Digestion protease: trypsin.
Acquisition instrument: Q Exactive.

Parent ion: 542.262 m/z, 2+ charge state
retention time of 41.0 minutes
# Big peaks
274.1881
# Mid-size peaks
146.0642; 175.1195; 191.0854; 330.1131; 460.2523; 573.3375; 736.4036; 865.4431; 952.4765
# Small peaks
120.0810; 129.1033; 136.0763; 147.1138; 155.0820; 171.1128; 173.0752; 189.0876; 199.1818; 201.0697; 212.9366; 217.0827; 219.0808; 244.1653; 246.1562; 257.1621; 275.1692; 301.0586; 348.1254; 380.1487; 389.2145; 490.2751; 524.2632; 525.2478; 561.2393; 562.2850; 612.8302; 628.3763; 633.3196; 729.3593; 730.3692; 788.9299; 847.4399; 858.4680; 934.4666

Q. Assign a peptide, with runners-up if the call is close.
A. MSEYLADVR, high

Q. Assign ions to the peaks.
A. y2 at 274.1881, y8 at 952.4765, y6 at 736.4036, y7 at 865.4431, y5 at 573.3375, y1 at 175.1195, y4 at 460.2523, a2 at 191.0854, b3-H2O at 330.1131, b2 at 219.0808, b2-H2O at 201.0697, imm Y at 136.0763, int(SE) at 217.0827, b3 at 348.1254, int(SE-CO) at 189.0876, int(SEY) at 380.1487, y8-H2O at 934.4666, y3 at 389.2145, y2-NH3 at 257.1621, y7-H2O at 847.4399

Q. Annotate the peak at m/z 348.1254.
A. Assignment for m/z 348.1254: b3, i.e. the first 3 residues (MSE), charge 1+.

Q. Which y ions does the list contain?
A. y1, y2, y3, y4, y5, y6, y7 and y8.

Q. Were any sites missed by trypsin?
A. No site was missed.